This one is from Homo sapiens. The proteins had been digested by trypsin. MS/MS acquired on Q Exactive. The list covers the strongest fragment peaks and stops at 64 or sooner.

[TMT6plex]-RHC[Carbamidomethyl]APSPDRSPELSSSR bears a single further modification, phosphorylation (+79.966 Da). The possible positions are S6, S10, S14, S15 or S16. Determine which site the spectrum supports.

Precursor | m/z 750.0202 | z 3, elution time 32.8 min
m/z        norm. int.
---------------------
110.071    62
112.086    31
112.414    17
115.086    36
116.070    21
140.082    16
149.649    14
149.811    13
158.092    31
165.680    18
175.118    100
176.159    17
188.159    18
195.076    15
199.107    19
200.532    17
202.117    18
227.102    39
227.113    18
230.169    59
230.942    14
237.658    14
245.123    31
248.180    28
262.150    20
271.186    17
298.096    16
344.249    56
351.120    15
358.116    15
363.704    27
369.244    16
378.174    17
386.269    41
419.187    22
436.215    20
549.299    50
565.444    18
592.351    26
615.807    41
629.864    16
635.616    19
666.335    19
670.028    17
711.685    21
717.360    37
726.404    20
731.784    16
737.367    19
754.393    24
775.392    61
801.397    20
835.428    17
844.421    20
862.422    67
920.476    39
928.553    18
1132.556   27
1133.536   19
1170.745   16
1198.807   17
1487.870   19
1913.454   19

Agreement with y11 2+ at 615.807 and y8 at 862.422 is found for S6 but not for S10. ion(s): y5 at 549.299, y7 at 775.392 and y8 at 862.422 | fits: S6 | does not fit: S14. Judged by y5 at 549.299, y7 at 775.392 and y8 at 862.422, the fit is to S6 and not to S15. The modified residue is S6: [TMT6plex]-RHC[Carbamidomethyl]APS[Phospho]PDRSPELSSSR.

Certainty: 98%
Annotation: imm(H) at 110.071; imm(R-NH3) at 112.086; y1-NH3 at 158.092; y1 at 175.118; internal PE-CO at 199.107; internal PE at 227.102; cleaved tag at 230.169; y2-NH3 at 245.123; y2 at 262.150; internal HC[Carbamidomethyl] at 298.096; b1 at 386.269; y4-NH3 at 419.187; y4 at 436.215; y5 at 549.299; y11 2+ at 615.807; b3-NH3 at 666.335; parent-H3PO4 3+ at 717.360; a4 at 726.404; b4-NH3 at 737.367; b4 at 754.393; y7 at 775.392; b12-H3PO4 2+ at 801.397; y8-H2O at 844.421; y8 at 862.422; b6-H3PO4 at 920.476; b8-H3PO4 at 1132.556; y10 at 1133.536